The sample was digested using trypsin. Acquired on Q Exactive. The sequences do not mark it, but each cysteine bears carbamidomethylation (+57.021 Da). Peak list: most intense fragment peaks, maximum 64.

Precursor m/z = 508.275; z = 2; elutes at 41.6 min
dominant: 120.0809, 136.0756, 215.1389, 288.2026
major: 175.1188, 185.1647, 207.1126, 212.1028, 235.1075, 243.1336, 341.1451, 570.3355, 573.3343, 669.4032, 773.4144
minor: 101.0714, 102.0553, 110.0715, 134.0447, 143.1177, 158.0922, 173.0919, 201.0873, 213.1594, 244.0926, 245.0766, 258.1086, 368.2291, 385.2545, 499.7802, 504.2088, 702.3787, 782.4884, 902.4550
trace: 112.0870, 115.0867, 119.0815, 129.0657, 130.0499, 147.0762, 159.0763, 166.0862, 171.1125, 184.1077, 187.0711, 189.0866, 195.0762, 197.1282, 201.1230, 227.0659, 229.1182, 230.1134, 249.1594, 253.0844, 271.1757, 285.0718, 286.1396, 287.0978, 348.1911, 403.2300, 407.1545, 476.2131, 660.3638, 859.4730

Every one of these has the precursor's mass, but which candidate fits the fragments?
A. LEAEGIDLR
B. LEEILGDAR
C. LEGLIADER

LEAEGIDLR (A).

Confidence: 99%
Fragment matches: 175.1188 y1 | 288.2026 y2 | 403.2300 y3 | 573.3343 y5 | 702.3787 y6 | 773.4144 y7 | 902.4550 y8 | 243.1336 b2 | 158.0922 y1-NH3 | 271.1757 y2-NH3 | 215.1389 a2 | 258.1086 int AEG | 286.1396 int GID | 102.0553 immonium E | 112.0870 immonium R-NH3